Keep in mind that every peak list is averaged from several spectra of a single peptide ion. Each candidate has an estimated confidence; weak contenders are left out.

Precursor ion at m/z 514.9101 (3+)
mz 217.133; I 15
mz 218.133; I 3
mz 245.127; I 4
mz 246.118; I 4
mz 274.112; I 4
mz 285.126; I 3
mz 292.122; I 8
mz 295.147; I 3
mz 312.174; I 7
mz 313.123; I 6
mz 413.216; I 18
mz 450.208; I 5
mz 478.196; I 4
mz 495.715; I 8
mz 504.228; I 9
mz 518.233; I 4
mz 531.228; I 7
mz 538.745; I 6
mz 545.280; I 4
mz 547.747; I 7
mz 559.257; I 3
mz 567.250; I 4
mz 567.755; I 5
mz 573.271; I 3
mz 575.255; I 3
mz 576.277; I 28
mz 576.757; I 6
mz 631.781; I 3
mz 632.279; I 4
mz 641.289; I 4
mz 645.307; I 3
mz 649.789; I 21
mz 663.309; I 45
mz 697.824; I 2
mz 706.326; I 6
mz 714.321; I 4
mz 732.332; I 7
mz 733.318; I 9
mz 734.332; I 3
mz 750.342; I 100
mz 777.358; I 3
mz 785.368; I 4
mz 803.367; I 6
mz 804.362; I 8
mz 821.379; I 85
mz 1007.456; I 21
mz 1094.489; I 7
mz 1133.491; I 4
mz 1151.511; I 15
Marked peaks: 312.17 y2, 413.22 y3, 576.28 y4, 663.31 y5, 750.34 y6, 821.38 y7, 1007.46 y8, 504.23 y8^2, 1094.49 y9, 547.75 y9^2, 1151.51 y10, 649.79 y11^2, 706.33 y12^2, 245.13 b2, 295.15 y2-17, 559.26 y4-17, 645.31 y5-18, 732.33 y6-18, 733.32 y6-17, 803.37 y7-18, 804.36 y7-17, 495.72 y8-17^2, 538.75 y9-18^2, 1133.49 y10-18, 567.25 y10-18^2, 567.76 y10-17^2, 641.29 y11-17^2, 697.82 y12-17^2, 518.23 b5-18, 217.13 a2, 246.12 internal SW-28, 274.11 internal SW, 292.12 internal FGS, 478.20 internal FGSW, 218.13 a2 13C, 734.33 y6-17 13C
Peptide: MLFGSWASSYTHR, probability 0.99
Mods: none
Theoretical neutral mass: 1541.7085 Da
Matched intensity: 90%
Order taken from the database: H12-R13

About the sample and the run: The sample was taken from Zea mays. Peptides were fragmented with CID.